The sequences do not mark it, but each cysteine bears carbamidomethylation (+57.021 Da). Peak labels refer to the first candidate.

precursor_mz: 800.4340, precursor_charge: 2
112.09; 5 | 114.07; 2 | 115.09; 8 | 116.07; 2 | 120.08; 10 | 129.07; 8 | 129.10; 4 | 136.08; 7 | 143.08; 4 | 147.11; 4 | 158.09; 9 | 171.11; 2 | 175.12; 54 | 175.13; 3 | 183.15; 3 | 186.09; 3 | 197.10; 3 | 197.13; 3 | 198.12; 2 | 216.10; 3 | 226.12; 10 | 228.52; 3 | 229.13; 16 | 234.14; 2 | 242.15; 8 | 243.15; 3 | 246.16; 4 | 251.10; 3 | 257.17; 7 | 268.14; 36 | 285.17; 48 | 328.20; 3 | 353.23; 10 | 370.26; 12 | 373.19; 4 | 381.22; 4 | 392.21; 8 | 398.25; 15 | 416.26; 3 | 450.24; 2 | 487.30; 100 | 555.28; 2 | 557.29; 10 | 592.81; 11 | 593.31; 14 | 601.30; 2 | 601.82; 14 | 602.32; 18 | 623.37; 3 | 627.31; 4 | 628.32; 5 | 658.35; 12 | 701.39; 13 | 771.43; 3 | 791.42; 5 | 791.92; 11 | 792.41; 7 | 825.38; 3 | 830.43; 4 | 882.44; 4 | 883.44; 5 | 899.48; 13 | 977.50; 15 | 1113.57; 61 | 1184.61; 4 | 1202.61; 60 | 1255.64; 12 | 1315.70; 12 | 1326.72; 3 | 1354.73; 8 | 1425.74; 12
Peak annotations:
- y_5+, 487.30
- b_10+, 1113.57
- y_11+, 1202.61
- y_1+, 175.12
- b_3+, 285.17
- b_3-NH3+, 268.14
- y_6+, 602.32
- y_2-NH3+, 229.13
- y_9+, 977.50
- b_4+, 398.25
- y_11++, 601.82
- y_11-NH3++, 593.31
- b_8+, 899.48
- y_7+, 701.39
- b_14+, 1425.74
- a_4+, 370.26
- b_12+, 1255.64
- y_12++, 658.35
- y_12+, 1315.70
- b_11++, 592.81
- p-NH3++, 791.92
- F immonium, 120.08
- b_10++, 557.29
- internal PQ, 226.12
- y_1-NH3+, 158.09
- internal AAV, 242.15
- b_13+, 1354.73
- internal AA-CO, 115.09
- b_2+, 129.07
- a_3+, 257.17
- R-NH3 immonium, 112.09
- p-H2O++, 791.42
- b_12++, 628.32
- y_2+, 246.16
- y_8+, 830.43
- b_4-NH3+, 381.22
- b_11+, 1184.61
- internal PQF, 373.19
- b_8-NH3+, 882.44
- internal AA, 143.08
- a_13+, 1326.72
- y_4+, 416.26
- y_3-NH3+, 328.20
- b_6+, 623.37
- internal PQFEV, 601.30
- internal AV, 171.11
- b_8++, 450.24
- internal PQ-CO, 198.12
Likeliest peptide: AGRIPQFEVDAAVAR
Chance of being right: 99%
Not ruled out: none
Modifications: none; Elemental formula: C70H114N22O21; Monoisotopic mass: 1598.8529 Da; Precursor error: +0.3 ppm; Matched intensity: 89%; Bond coverage: 12 of 14; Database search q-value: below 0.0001; Protein match: beta-glucosidase (CCNA_03149, A0A0H3CBJ4); Organism: Caulobacter vibrioides; Precursor neutral mass: 1598.853 Da

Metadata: This one is from Caulobacter vibrioides. The sample: strain: NA1000 derivative; material: cells; extract: anti-FLAG co-immunoprecipitation after formaldehyde crosslinking. The digesting enzyme was trypsin. Measured on Q Exactive Plus (HCD).